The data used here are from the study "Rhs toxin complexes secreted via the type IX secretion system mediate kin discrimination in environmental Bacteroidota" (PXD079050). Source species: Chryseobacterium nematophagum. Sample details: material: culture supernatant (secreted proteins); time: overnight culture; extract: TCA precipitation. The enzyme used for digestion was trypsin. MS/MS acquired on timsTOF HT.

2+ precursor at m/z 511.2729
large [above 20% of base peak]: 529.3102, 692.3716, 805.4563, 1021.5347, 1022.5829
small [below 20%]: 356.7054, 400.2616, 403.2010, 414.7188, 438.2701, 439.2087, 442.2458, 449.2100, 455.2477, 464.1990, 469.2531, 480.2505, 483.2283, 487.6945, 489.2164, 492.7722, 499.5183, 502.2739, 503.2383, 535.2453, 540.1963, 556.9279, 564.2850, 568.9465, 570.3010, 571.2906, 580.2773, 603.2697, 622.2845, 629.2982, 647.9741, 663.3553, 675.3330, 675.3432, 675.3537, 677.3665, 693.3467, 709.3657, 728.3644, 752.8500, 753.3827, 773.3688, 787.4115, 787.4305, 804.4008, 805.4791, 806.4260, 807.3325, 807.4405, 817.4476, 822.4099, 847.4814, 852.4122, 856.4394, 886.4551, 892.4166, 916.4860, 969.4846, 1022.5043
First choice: SELYQ[Deamidated]RPK (fair, 80%)
Assignments: 400.2616 = y3, 502.2739 = precursor-18^2, 529.3102 = y4, 675.3432 = y5-17, 692.3716 = y5, 805.4563 = y6, 916.4860 = y7-18, 1021.5347 = precursor